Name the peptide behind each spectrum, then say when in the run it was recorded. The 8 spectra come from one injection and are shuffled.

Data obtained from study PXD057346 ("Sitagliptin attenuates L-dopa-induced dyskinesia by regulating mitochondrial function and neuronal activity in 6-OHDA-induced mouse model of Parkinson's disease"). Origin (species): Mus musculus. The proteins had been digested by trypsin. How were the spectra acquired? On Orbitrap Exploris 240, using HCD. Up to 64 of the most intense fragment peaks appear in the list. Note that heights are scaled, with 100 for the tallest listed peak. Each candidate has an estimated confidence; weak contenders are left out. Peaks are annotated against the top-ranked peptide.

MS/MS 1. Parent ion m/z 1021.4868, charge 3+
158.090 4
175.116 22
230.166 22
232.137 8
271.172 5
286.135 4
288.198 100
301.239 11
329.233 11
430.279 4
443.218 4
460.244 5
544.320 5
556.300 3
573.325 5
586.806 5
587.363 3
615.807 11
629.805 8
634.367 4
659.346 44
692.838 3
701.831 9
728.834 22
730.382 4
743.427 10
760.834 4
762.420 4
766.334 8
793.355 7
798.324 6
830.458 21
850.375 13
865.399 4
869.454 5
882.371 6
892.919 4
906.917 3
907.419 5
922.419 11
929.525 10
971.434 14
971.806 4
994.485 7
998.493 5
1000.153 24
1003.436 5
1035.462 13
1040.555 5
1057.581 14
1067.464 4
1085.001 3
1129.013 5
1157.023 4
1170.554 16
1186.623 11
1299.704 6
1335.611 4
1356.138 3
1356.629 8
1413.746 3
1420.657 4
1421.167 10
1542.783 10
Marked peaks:
175.116 → y1
288.198 → y2
460.244 → y4
573.325 → y5
743.427 → y7
830.458 → y8
929.525 → y9
1057.581 → y10
1186.623 → y11
1299.704 → y12
1413.746 → y13
1542.783 → y14
329.233 → b1
430.279 → b2
544.320 → b3
659.346 → b4
730.382 → b5
629.805 → b9^2
760.834 → b11^2
882.371 → b13^2
1003.436 → b15^2
1067.464 → b16^2
158.090 → y1-NH3
271.172 → y2-NH3
443.218 → y4-NH3
556.300 → y5-NH3
1040.555 → y10-NH3
869.454 → b6-NH3
998.493 → b7-NH3
301.239 → a1
1000.153 → precursor-CH4SO^3
286.135 → int. IGN(deam)
230.166 → tag ion
Best hit: (tmt)-VTNDARENEM(ox)DENLEQVSGIIGN(deam)LR (99%)
RT (min): 80.4

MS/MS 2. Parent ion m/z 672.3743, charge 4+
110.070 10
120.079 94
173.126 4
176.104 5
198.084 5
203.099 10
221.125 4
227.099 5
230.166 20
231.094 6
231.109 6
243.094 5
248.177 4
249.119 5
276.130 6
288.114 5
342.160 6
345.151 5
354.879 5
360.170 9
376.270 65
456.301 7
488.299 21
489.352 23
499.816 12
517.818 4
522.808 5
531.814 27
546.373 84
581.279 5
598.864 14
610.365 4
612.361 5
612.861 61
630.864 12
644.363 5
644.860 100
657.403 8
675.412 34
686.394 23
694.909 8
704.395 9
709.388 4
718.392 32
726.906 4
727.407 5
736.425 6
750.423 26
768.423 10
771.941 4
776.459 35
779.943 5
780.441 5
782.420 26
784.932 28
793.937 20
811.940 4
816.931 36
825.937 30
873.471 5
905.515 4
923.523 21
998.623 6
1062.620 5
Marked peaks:
376.270 → y1
489.352 → y2
546.373 → y3
675.412 → y4
776.459 → y5
923.523 → y6
488.299 → b4^2
1062.620 → b5
531.814 → b5^2
644.860 → b7^2
718.392 → b8^2
782.420 → b9^2
825.937 → b10^2
657.403 → y4-H2O
905.515 → y6-H2O
998.623 → b5-CH4SO
522.808 → b5-H2O^2
709.388 → b8-H2O^2
816.931 → b10-H2O^2
873.471 → b11-H2O^2
203.099 → int. TE-CO
221.125 → int. FT-CO
227.099 → int. PE
231.094 → int. TE
231.109 → int. FT-H2O
249.119 → int. FT
276.130 → int. FQ
288.114 → int. TEG
120.079 → imm(F)
230.166 → tag ion
Best hit: (tmt)-M(ox)K(tmt)LQSPEFQSLFTEGLK(tmt) (99%)
RT (min): 85.9

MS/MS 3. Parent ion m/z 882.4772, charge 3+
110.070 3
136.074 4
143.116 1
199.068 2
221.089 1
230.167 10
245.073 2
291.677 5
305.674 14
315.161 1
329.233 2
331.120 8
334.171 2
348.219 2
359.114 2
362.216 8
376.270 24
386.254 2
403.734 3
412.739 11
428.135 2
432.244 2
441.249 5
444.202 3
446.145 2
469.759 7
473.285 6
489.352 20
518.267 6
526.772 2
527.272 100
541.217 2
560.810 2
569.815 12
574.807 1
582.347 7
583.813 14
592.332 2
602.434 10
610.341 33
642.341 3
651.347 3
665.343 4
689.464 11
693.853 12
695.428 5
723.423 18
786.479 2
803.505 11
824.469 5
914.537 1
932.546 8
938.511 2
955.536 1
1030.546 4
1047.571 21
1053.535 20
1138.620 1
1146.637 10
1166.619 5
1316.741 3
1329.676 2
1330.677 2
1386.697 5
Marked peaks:
376.270 → y1
489.352 → y2
602.434 → y3
689.464 → y4
803.505 → y5
932.546 → y6
1047.571 → y7
1146.637 → y8
1316.741 → y10
329.233 → b1
386.254 → b2
473.285 → b3
610.341 → b4
305.674 → b4^2
723.423 → b5
362.216 → b5^2
824.469 → b6
412.739 → b6^2
441.249 → b7^2
938.511 → b8
469.759 → b8^2
1053.535 → b9
527.272 → b9^2
1166.619 → b10
583.813 → b10^2
1329.676 → b11
665.343 → b11^2
1386.697 → b12
693.853 → b12^2
786.479 → y5-NH3
914.537 → y6-H2O
1030.546 → y7-NH3
592.332 → b4-H2O
403.734 → b6-H2O^2
432.244 → b7-H2O^2
518.267 → b9-H2O^2
574.807 → b10-H2O^2
582.347 → a4
695.428 → a5
1138.620 → a10
221.089 → int. YG
245.073 → int. N(deam)E
315.161 → int. NSL
331.120 → int. ENS
334.171 → int. IYG
359.114 → int. N(deam)EN
444.202 → int. ENSL
446.145 → int. N(deam)ENS
110.070 → imm(H)
136.074 → imm(Y)
230.167 → tag ion
1330.677 → b11 13C
Best hit: (tmt)-VGSHITGGDIYGIVN(deam)ENSLIK(tmt) (99%)
RT (min): 83.2

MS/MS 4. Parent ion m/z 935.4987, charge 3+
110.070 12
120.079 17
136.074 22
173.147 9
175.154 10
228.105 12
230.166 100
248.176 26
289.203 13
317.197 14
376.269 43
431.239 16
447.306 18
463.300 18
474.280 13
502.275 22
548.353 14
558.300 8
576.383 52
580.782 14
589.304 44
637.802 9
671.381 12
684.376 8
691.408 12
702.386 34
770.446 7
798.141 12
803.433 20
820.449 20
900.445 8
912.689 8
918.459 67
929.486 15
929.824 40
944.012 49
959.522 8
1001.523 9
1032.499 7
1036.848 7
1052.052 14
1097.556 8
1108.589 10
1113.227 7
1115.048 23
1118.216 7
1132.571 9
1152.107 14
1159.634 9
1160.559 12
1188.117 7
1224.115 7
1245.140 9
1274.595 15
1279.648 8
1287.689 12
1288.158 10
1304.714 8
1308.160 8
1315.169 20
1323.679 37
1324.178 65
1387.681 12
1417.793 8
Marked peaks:
376.269 → y1
463.300 → y2
576.383 → y3
691.408 → y4
820.449 → y5
1304.714 → y9
1417.793 → y10
944.012 → y14^2
1001.523 → y15^2
1052.052 → y16^2
1108.589 → y17^2
1152.107 → y18^2
317.197 → b1
431.239 → b2
502.275 → b3
589.304 → b4
702.386 → b5
803.433 → b6
918.459 → b7
1032.499 → b8
1160.559 → b9
1274.595 → b10
1387.681 → b11
1115.048 → b18^2
959.522 → y6-NH3
1159.634 → y8-NH3
1287.689 → y9-NH3
684.376 → b5-H2O
900.445 → b7-H2O
289.203 → a1
474.280 → a3
929.486 → precursor-H2O^3
929.824 → precursor-NH3^3
230.166 → tag ion
Best hit: (tmt)-SNASLTN(deam)NQNLIQSLREDLSK(tmt) (99%)
RT (min): 86.3

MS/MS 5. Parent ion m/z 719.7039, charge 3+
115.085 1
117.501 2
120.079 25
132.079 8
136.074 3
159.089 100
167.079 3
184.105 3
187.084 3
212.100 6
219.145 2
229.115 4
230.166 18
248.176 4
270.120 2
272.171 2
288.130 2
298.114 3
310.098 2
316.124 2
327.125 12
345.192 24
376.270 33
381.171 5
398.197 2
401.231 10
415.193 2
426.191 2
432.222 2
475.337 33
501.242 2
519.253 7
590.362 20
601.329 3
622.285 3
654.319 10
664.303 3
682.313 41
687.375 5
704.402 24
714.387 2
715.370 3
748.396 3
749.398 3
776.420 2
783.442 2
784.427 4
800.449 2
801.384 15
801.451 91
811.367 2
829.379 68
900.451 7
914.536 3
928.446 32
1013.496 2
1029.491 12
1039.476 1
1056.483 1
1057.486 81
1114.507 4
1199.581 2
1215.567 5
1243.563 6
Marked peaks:
376.270 → y1
475.337 → y2
590.362 → y3
704.402 → y4
801.451 → y5
401.231 → y5^2
914.536 → y6
345.192 → b1
432.222 → b2
519.253 → b3
682.313 → b4
829.379 → b5
928.446 → b6
1057.486 → b7
1243.563 → b8
687.375 → y4-NH3
784.427 → y5-NH3
415.193 → b2-NH3
501.242 → b3-H2O
664.303 → b4-H2O
811.367 → b5-H2O
1039.476 → b7-H2O
654.319 → a4
801.384 → a5
900.451 → a6
1029.491 → a7
1215.567 → a8
184.105 → int. PN-CO
212.100 → int. PN
229.115 → int. VE
288.130 → int. EW-CO
298.114 → int. EW-H2O
316.124 → int. EW
327.125 → int. PNN(deam)
426.191 → int. PNN(deam)V
120.079 → imm(F)
136.074 → imm(Y)
159.089 → imm(W)
230.166 → tag ion
Best hit: (tmt)-N(deam)SSYFVEWIPNN(deam)VK(tmt) (98%)
RT (min): 105.3

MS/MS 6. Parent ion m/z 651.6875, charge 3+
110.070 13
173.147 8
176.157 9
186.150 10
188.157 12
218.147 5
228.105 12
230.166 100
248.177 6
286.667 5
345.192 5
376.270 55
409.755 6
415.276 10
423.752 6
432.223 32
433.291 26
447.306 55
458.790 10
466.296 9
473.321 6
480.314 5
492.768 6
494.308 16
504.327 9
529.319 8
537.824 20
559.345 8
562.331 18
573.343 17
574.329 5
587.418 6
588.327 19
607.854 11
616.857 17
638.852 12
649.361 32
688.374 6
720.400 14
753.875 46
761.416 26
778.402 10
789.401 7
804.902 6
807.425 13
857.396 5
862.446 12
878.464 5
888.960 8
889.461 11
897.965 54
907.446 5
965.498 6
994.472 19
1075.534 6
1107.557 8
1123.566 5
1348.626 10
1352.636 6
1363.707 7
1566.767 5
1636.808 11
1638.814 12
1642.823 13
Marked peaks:
376.270 → y1
447.306 → y2
562.331 → y3
649.361 → y4
778.402 → y5
907.446 → y6
994.472 → y7
1107.557 → y8
761.416 → y10^2
432.223 → b2
423.752 → b4^2
588.327 → b7^2
753.875 → b10^2
789.401 → b11^2
230.166 → tag ion
Best hit: (tmt)-SDGK(tmt)ISEQ(deam)SDAK(tmt) (99%)
RT (min): 29.8

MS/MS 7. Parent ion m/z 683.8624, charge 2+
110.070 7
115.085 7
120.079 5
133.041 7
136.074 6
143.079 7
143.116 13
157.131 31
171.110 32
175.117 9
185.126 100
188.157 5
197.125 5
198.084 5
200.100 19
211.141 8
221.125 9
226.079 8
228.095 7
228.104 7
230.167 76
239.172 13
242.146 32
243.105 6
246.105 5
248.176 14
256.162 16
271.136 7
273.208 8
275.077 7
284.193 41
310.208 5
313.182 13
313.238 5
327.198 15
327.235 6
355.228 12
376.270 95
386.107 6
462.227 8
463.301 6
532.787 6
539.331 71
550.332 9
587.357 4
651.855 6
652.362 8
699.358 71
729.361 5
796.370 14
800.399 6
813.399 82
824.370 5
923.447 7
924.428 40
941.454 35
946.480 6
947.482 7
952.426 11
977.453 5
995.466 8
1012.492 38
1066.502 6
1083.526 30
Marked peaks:
376.270 → y1
539.331 → y2
699.358 → y3
813.399 → y4
941.454 → y5
1012.492 → y6
1083.526 → y7
185.126 → b2
284.193 → b3
355.228 → b4
796.370 → y4-NH3
924.428 → y5-NH3
995.466 → y6-NH3
1066.502 → y7-NH3
157.131 → a2
327.235 → a4
115.085 → int. AA-CO
143.079 → int. AA
143.116 → int. AV-CO
171.110 → int. AV
200.100 → int. AQ
242.146 → int. AVA
243.105 → int. QN
271.136 → int. AAQ
275.077 → int. NC(cam)
313.182 → int. AVAA
133.041 → imm(C(cam))
136.074 → imm(Y)
230.167 → tag ion
Best hit: IAVAAQNC(cam)YK(tmt) (99%)
RT (min): 31.9

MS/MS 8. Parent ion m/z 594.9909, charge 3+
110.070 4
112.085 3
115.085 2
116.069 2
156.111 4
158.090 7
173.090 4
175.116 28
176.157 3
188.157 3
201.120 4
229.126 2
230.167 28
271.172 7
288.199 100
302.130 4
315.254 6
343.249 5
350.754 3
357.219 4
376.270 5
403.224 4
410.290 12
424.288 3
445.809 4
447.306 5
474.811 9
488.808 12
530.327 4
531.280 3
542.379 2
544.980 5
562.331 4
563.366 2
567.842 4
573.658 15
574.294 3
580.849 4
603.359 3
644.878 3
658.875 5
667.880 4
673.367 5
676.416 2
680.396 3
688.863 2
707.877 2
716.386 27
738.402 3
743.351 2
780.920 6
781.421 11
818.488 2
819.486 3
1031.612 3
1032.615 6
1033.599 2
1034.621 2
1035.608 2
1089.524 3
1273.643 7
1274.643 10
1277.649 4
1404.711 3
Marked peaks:
175.116 → y1
288.199 → y2
403.224 → y3
531.280 → y4
343.249 → b1
350.754 → b2^2
424.288 → b3^2
488.808 → b4^2
158.090 → y1-NH3
271.172 → y2-NH3
315.254 → a1
573.658 → precursor-CH4SO^3
112.085 → imm(R-NH3)
230.167 → tag ion
Best hit: (tmt)-IK(tmt)FEM(ox)EQN(deam)LR (99%)
RT (min): 49.6